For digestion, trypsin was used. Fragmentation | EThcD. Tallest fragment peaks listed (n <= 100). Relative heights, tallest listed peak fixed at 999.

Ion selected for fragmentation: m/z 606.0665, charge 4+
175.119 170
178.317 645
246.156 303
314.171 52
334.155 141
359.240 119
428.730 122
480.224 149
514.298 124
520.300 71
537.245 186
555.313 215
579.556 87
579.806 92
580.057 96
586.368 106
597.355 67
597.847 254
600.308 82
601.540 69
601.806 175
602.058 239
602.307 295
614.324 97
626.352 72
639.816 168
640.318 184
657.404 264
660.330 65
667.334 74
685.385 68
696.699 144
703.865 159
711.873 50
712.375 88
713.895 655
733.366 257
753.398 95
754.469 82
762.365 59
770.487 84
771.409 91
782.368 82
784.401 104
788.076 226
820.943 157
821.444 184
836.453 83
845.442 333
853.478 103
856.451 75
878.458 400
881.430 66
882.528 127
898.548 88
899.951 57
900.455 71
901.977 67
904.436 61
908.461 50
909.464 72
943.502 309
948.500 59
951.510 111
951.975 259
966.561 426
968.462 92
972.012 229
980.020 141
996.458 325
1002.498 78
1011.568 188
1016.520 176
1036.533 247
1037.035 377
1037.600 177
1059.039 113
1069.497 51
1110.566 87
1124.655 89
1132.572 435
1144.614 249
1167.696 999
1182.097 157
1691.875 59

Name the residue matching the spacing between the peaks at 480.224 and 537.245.
With a residue mass of 57.021, glycine (G) matches the gap of 57.021.

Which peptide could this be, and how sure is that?
WFEGVPSPVKKPGDVDM[+15.9949]TIFR
Probability: 90%
Other possibilities: none close

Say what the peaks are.
175.119 [y1] | 334.155 [b2] | 480.224 [c3] | 520.300 [z4] | 537.245 [c4] | 601.806 [precursor-NH3 4+] | 602.058 [precursor-NH3 4+ M+1] | 602.307 [precursor-NH3 4+ M+2] | 639.816 [z11 2+] | 640.318 [z11 2+ M+1] | 667.334 [z5] | 685.385 [c12 2+] | 696.699 [y19 3+] | 703.865 [z12 2+] | 711.873 [y12 2+] | 713.895 [c13 2+] | 733.366 [c6] | 753.398 [z13 2+] | 771.409 [c14 2+] | 782.368 [z6] | 820.943 [c15 2+] | 821.444 [c15 2+ M+1] | 845.442 [z15 2+] | 878.458 [c16 2+] | 881.430 [z7] | 901.977 [y16 2+] | 943.502 [z17 2+] | 951.510 [y17 2+] | 951.975 [c17 2+] | 972.012 [z18 2+] | 980.020 [y18 2+] | 996.458 [z8] | 1002.498 [c18 2+] | 1016.520 [c9] | 1036.533 [z19 2+] | 1037.035 [z19 2+ M+1] | 1059.039 [c19 2+] | 1069.497 [y9] | 1110.566 [b10-NH3] | 1132.572 [c20 2+] | 1144.614 [c10]
Likely co-fragmented peptide: ALEQIANLIAR (2+, m/z 606.36): 246.156 [y2] | 314.171 [b3] | 359.240 [y3] | 555.313 [b5] | 586.368 [y5] | 626.352 [b6] | 657.404 [y6] | 770.487 [y7] | 853.478 [b8] | 898.548 [y8] | 966.561 [b9] | 1037.600 [b10]